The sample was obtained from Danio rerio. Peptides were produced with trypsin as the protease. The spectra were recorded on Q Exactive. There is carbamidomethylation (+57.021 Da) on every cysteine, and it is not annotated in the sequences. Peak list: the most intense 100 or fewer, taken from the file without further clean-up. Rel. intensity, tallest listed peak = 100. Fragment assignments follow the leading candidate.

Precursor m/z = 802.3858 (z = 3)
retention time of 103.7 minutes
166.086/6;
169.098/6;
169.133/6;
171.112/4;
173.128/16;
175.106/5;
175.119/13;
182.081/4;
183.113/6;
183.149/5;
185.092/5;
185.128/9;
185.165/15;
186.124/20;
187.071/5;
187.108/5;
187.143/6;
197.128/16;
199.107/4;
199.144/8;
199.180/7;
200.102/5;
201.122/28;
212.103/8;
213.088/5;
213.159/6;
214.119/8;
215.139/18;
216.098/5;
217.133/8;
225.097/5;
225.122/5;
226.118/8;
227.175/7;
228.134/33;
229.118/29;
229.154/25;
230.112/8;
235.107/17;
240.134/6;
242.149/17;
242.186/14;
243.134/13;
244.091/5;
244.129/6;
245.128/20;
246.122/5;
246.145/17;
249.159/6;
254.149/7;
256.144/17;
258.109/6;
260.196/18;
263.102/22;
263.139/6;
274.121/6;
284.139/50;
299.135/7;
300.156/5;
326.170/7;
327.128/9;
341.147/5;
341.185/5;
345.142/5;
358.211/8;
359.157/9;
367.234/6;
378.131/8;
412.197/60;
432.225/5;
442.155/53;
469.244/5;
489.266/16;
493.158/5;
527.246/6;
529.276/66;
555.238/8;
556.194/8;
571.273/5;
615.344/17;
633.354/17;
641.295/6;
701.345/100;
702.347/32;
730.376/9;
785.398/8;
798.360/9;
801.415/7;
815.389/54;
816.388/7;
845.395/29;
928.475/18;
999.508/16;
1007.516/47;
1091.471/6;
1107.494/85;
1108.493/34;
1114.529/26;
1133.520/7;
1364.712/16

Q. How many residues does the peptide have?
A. 22 residues long.

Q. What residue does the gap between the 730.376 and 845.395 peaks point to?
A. The step is 115.019; aspartate (D) has residue mass 115.027 and matches it.

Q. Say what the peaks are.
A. y2 +IK (260.196) | y4 +ND (489.266) | y6 +PD (701.345) | y7 +N (815.389) | y8 +L (928.475) | y9 +A (999.508) | y10 +D (1114.529) | b3 +KTQ (358.211) | b6 +SGL (615.344) | b7 +D (730.376) | b8 +D (845.395) | b10 +FD (1107.494) | y2-H2O (242.186) | y7-NH3 (798.360) | b3-NH3 (341.185) | b4-H2O^2 (214.119) | ADA internal (258.109) | DLA internal (300.156) | NPD internal (327.128) | DDF internal (378.131) | PDND internal (442.155) | DDFD internal (493.158) | PDNDI internal (555.238) | y6 isotope (702.347) | y7 isotope (816.388) | b10 isotope (1108.493)

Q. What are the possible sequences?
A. {"KTQSGLDDFDLADALNPDNDIK": "99%"}

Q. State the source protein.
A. CD99 antigen-like protein 2 (cd99l2, A0A1D5NSB9), residues 114 to 135.

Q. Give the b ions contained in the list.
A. b3, b6, b7, b8 and b10.